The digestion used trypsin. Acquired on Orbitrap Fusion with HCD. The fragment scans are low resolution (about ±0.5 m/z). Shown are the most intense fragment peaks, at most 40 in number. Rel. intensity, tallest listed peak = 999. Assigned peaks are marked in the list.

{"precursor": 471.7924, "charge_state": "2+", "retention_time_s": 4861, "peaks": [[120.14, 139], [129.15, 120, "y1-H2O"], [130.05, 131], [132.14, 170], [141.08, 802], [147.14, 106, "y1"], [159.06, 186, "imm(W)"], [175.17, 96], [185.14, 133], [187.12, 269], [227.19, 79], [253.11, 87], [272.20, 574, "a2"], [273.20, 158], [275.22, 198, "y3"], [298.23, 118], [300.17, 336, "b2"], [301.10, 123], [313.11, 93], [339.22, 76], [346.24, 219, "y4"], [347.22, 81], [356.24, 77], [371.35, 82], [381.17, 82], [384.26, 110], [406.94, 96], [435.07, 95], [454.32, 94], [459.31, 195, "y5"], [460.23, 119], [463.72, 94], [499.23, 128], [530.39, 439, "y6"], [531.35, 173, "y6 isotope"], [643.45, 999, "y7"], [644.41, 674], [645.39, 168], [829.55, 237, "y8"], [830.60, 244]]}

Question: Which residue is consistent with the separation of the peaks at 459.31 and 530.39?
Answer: With a residue mass of 71.04, alanine (A) matches the gap of 71.08.

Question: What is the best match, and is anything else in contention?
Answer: LWLALAGAK (confidence 0.99)

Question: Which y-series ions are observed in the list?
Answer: y1, y3, y4, y5, y6, y7 and y8.

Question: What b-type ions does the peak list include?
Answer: b2.

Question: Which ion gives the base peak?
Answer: m/z 643.45 is labelled y7, which refers to the last 7 residues (LALAGAK), charge 1+.